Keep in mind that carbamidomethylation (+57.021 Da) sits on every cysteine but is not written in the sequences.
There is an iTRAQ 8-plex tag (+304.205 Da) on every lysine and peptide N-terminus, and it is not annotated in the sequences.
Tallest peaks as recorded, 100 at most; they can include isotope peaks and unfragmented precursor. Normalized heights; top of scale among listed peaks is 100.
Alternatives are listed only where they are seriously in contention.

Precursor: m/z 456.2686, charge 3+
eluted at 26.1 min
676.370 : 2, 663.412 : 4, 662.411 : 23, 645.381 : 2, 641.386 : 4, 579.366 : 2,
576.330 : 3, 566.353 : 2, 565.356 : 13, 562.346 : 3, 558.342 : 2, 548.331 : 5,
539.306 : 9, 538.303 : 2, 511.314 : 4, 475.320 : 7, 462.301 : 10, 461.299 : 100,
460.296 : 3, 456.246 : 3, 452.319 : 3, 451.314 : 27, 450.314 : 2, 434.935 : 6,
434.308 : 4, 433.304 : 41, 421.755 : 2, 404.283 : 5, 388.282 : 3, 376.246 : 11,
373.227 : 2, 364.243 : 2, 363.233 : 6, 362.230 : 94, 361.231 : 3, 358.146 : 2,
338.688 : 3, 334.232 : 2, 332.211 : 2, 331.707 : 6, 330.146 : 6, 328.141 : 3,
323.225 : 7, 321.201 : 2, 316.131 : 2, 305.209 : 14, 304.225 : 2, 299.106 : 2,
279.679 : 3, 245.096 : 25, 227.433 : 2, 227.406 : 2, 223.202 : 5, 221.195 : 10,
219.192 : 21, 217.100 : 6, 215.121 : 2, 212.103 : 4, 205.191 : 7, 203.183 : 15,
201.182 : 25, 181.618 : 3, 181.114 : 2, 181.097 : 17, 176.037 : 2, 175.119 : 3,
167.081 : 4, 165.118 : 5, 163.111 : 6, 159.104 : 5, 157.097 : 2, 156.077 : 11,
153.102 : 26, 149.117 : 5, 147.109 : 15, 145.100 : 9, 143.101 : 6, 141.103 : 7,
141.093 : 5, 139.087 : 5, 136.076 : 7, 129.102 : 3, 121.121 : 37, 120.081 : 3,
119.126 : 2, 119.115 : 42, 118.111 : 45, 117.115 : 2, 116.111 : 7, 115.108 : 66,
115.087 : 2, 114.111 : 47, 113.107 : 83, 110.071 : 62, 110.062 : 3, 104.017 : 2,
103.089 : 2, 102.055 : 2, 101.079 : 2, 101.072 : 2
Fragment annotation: 451.314 -> y1 +K, 565.356 -> y2 +N, 662.411 -> y3 +P, 331.707 -> y3^2, 362.230 -> b1 +G, 461.299 -> b2 +V, 548.331 -> y2-17, 645.381 -> y3-17, 641.386 -> b4-64, 433.304 -> a2, 434.935 -> parent-64^3, 305.209 -> whole tag, 113.107 -> reporter, 114.111 -> reporter, 115.108 -> reporter, 116.111 -> reporter, 117.115 -> reporter, 118.111 -> reporter, 119.115 -> reporter, 121.121 -> reporter, 332.211 -> y3^2 iso1, 363.233 -> b1 iso1, 434.308 -> a2 iso1, 452.319 -> y1 iso1, 462.301 -> b2 iso1, 663.412 -> y3 iso1
Match: GVPM[Oxidation]PNK - 95%
Modified residues: oxidation on M4
Precursor error: -4.4 ppm
Backbone bonds with an ion: 5 of 6
Measured neutral mass: 1365.784 Da

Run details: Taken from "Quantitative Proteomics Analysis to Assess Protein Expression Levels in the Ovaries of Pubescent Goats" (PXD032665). Derived from Capra hircus. Proteolysis was carried out with trypsin. The instrument in this experiment was Q Exactive HF.